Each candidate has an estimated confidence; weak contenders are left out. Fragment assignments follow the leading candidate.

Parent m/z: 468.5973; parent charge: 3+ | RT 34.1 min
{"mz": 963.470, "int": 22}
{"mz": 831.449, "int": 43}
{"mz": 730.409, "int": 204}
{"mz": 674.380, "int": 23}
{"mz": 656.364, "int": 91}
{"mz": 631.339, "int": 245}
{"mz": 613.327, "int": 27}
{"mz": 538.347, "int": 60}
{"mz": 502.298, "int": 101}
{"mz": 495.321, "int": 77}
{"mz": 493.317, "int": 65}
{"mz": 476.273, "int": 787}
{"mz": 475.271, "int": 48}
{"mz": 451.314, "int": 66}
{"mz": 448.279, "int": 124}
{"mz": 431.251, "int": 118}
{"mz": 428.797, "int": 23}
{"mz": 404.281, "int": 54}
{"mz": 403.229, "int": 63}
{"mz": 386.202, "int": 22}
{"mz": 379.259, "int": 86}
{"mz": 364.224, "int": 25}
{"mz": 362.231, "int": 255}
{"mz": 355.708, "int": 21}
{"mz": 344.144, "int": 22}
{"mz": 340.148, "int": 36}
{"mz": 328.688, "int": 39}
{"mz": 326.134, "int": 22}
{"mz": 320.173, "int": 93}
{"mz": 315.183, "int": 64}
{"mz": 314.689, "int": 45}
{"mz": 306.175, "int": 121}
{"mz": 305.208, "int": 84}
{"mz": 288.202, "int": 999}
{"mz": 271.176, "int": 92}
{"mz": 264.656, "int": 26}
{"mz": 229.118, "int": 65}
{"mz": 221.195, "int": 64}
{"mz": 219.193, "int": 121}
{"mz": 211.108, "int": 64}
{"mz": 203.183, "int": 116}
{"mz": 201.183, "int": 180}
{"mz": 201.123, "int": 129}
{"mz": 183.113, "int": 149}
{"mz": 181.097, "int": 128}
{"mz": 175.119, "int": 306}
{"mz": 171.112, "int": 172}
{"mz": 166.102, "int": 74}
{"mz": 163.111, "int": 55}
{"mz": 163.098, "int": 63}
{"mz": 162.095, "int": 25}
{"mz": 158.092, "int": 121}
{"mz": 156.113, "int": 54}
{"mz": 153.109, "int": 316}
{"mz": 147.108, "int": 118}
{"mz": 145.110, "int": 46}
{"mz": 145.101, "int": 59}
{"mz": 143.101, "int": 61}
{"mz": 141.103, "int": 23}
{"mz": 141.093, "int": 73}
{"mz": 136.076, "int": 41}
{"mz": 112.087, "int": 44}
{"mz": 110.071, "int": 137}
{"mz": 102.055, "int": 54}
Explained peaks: y1 +R at 175.119, y2 +L at 288.202, y3 +D at 403.229, y4 +V at 502.298, y5 +E at 631.339, y6 +V at 730.409, y7 +T at 831.449, b1 +[iTRAQ8plex]-G at 362.231, b2 +N at 476.273, b4 +PT at 674.380, y1-NH3 at 158.092, y2-NH3 at 271.176, y3-NH3 at 386.202, y5-H2O at 613.327, b4-H2O at 656.364, a2 at 448.279, int(TV-H2O) at 183.113, int(TV) at 201.123, int(VE-H2O) at 211.108, int(VE) at 229.118, int(EVD-H2O) at 326.134, int(EVD) at 344.144, immonium E at 102.055, immonium R-NH3 at 112.087
Shortlist:
- [iTRAQ8plex]-GNPTVEVDLR	confident
Formula: C53[13C]7H102N17[15N]O20
Precursor mass error: -1.6 ppm
Share of listed intensity explained: 57%
Measured neutral mass: 1402.770 Da

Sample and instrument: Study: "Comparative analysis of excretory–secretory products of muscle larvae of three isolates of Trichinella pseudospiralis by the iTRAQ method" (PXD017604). In terms of species, the sample is from Trichinella pseudospiralis. Recorded for this sample: material: excretory-secretory products of muscle larvae; time: muscle larva stage; isolates mixed: USA, Australia, Russia (2 channels each). The enzyme used for digestion was trypsin. Instrument | Q Exactive.